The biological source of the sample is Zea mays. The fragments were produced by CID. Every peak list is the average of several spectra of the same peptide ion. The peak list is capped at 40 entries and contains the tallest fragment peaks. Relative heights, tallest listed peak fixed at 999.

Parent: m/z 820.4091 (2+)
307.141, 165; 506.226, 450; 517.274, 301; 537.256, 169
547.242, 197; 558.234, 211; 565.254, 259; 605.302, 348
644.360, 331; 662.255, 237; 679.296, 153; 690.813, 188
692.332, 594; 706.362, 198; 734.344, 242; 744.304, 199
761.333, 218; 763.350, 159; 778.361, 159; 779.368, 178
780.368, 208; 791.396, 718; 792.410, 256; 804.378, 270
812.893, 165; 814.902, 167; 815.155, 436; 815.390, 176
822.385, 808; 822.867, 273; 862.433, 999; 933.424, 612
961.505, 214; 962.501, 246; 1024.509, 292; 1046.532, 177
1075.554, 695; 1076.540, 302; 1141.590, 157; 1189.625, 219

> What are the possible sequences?
SNSYLNVAVSVAQC[Carbamidomethyl]K [0.99]

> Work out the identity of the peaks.
307.141: y2, 506.226: y4, 605.302: y5, 692.332: y6, 791.396: y7, 862.433: y8, 961.505: y9, 1075.554: y10, 565.254: b5, 679.296: b6, 778.361: b7, 547.242: b5-H2O, 761.333: b7-NH3, 537.256: a5, 792.410: y7 iso1, 962.501: y9 iso1, 1076.540: y10 iso1